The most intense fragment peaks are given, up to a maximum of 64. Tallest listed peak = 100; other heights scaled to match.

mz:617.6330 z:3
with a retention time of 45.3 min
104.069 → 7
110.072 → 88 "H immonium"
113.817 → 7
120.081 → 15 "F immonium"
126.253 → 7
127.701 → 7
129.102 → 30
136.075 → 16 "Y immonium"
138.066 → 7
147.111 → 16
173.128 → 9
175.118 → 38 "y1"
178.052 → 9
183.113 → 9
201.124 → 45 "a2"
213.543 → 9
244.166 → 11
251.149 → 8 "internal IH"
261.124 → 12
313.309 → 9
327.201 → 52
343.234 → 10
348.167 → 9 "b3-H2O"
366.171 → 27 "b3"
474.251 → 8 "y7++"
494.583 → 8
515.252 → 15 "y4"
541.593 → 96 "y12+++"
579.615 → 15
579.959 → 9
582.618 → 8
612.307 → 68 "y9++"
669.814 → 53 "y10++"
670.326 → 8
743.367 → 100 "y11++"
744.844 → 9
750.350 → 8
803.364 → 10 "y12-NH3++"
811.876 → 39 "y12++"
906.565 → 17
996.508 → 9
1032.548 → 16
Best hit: DIHFDFEYLRPQDR - firm, 99%
PTMs: none
Chemical formula: C84H119N23O25
Precursor error: +1.3 ppm
Explained intensity: 67%
Observed mass: 1849.877 Da

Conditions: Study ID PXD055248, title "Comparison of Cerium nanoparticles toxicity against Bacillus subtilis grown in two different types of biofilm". The biological source of the sample is Bacillus subtilis. Conditions of this sample: strain: NCIB3610. The digesting enzyme was trypsin. Spectra were acquired on Q Exactive.